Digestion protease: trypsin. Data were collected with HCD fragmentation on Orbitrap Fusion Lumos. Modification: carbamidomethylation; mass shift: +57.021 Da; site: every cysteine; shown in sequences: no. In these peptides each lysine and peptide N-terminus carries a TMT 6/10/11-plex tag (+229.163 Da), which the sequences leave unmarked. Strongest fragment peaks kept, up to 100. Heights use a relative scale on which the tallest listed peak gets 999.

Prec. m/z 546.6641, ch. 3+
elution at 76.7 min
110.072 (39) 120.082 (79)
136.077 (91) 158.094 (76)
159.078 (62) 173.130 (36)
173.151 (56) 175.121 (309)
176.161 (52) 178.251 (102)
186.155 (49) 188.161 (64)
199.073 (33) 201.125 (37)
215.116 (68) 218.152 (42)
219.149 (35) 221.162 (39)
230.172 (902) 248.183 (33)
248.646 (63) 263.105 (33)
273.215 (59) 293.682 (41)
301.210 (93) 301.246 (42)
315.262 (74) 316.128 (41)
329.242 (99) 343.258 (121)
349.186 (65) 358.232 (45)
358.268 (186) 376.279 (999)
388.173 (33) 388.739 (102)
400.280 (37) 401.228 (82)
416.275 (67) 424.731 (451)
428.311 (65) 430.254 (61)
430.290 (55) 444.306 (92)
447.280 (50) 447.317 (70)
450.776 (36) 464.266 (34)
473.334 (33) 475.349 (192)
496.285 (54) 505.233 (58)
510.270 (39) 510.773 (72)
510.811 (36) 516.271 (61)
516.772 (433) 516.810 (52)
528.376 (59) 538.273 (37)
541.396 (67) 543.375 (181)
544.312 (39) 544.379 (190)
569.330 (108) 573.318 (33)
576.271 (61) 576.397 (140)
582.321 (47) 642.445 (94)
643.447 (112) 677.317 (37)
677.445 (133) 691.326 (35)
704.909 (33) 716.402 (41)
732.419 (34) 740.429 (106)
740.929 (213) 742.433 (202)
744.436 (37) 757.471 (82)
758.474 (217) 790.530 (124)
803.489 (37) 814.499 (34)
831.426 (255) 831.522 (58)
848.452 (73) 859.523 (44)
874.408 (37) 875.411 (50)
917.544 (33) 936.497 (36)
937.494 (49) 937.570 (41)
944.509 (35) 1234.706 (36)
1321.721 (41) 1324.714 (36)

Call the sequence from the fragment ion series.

Neutral mass 1636.970 Da (precursor m/z 546.6641, 3+).

y-ion series, C-terminus onward, starting at 19.018 (water plus a proton):
y1 376.279: +357.261 = K(+229.16)
y2 475.349: +99.070 = V
y3 576.397: +101.048 = T
y4 677.445: +101.048 = T
y5 790.530: +113.085 = L/I
Step from the last y ion to MH+: 847.45 = a gap, not read here

Beginning at a proton (1.007), read the b ions from the N-terminus:
b1 301.210: +300.203 = A with the terminal +229.16
b2 430.254: +129.044 = E
b 848.452: +418.198 = a gap, not read here

Together the steps give AE{418.198}LTTVK, with each open stretch written as its mass. I and L are not distinguished.

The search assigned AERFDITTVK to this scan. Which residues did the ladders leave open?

The gap of 418.198 is RFD, calculated 418.196.
The whole peptide comes to 1636.955 Da, against 1636.970 measured.

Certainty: very strong, 99%
Peak annotations:
* 120.082 = imm. F
* 230.172 = intact tag
* 273.215 = a1+
* 293.682 = b3++
* 301.210 = b1+
* 358.268 = y1-H2O+
* 376.279 = y1+
* 424.731 = b5++
* 430.254 = b2+
* 475.349 = y2+
* 569.330 = b3-NH3+
* 573.318 = b8-H2O++
* 576.397 = y3+
* 582.321 = b8++
* 677.445 = y4+
* 716.402 = b4-NH3+
* 790.530 = y5+
* 831.426 = b5-NH3+
* 848.452 = b5+
* 944.509 = b6-NH3+